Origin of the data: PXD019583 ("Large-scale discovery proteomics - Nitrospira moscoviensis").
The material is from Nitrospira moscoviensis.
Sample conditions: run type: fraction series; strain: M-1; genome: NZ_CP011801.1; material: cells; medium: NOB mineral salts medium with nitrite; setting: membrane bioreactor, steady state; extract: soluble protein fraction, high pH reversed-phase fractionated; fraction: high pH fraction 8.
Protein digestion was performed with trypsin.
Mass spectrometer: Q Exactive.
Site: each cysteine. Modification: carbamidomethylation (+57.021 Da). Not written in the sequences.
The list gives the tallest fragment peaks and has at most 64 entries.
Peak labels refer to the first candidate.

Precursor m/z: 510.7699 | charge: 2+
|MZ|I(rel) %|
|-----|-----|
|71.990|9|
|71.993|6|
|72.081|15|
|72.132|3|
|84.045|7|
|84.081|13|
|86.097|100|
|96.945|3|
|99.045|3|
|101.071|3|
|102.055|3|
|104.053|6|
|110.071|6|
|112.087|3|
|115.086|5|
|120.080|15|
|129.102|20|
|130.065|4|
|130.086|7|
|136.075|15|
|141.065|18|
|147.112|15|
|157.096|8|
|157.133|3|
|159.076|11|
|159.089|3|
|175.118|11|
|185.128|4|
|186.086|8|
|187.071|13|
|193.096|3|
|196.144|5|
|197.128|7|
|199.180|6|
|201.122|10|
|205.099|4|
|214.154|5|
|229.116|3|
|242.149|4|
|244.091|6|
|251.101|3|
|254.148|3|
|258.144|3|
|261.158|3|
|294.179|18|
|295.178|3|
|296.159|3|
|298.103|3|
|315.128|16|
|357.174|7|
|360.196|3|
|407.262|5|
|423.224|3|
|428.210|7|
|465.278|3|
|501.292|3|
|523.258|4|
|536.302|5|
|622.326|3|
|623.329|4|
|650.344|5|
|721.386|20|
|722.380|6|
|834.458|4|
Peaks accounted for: y1 +K = 147.112, y2 +F = 294.179, y3 +I = 407.262, y4 +E = 536.302, y5 +N = 650.344, y6 +A = 721.386, y7 +I = 834.458, b2 +AD = 187.071, y1-H2O = 129.102, y1-NH3 = 130.086, a2 = 159.076, IA-CO internal = 157.133, IA internal = 185.128, AN internal = 186.086, DI-CO internal = 201.122, DI internal = 229.116, NE internal = 244.091, IF internal = 261.158, ANE internal = 315.128, NEI internal = 357.174, IANE internal = 428.210, E-H2O immonium = 84.045, K-NH3 immonium = 84.081, L/I immonium = 86.097, E immonium = 102.055, F immonium = 120.080
First choice: ADIANEIFK
Probability correct: 0.99
Other possibilities: nothing close
Modified residues: none; Elemental formula: C46H73N11O15; Monoisotopic mass: 1019.5288 Da; Precursor mass error: -3.4 ppm; Matched intensity: 62%; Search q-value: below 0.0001; Taxon: Nitrospira moscoviensis; Residues the ladder does not order: A1-D2